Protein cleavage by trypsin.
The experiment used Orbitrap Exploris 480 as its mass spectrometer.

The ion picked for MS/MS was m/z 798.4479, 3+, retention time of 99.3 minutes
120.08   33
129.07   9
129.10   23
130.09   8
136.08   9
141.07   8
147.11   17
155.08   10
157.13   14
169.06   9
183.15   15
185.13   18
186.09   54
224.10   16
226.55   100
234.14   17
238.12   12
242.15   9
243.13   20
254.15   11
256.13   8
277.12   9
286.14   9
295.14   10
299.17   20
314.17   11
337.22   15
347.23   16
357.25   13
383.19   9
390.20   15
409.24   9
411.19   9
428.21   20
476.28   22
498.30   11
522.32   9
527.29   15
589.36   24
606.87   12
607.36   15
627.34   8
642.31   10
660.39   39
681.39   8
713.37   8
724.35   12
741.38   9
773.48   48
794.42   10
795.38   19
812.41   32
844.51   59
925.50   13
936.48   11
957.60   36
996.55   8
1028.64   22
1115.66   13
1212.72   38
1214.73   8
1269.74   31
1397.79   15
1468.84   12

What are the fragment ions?
844.51 (y(8)), 186.09 (b(2)), 773.48 (y(7)), 660.39 (y(6)), 1212.72 (y(12)), 957.60 (y(9)), 812.41 (b(8)), 1269.74 (y(13)), 589.36 (y(5)), 129.10 (y(1)-H2O), 476.28 (y(4)), 1028.64 (y(10)), 299.17 (b(3)), 428.21 (b(4)), 243.13 (internal LE), 795.38 (b(8)-NH3), 185.13 (internal AI), 234.14 (y(2)), 147.11 (y(1)), 347.23 (y(3)), 527.29 (b(5)), 1397.79 (y(15)), 157.13 (internal AI-CO), 1115.66 (y(11)), 925.50 (b(9)), 238.12 (internal PSA-H2O), 606.87 (y(12)(2+)), 1468.84 (y(16)), 724.35 (b(7)-NH3), 314.17 (internal VDV), 155.08 (internal GP), 642.31 (b(6)), 411.19 (b(4)-NH3), 741.38 (b(7)), 169.06 (b(2)-NH3), 286.14 (internal DVA), 242.15 (internal IAG), 129.07 (internal AG), 130.09 (y(1)-NH3), 996.55 (b(10)), 256.13 (internal PSA)

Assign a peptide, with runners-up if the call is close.
ANLEVDVAIAGAGPSALALAIELSK (99%)

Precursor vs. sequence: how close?
The deviation from the calculated m/z of 798.4477 is +0.2 ppm.

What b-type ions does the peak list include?
b2, b3, b4, b5, b6, b7, b8, b9 and b10.

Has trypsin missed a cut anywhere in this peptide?
The peptide contains none.

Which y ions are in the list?
y1, y2, y3, y4, y5, y6, y7, y8, y9, y10, y11, y12, y13, y15 and y16.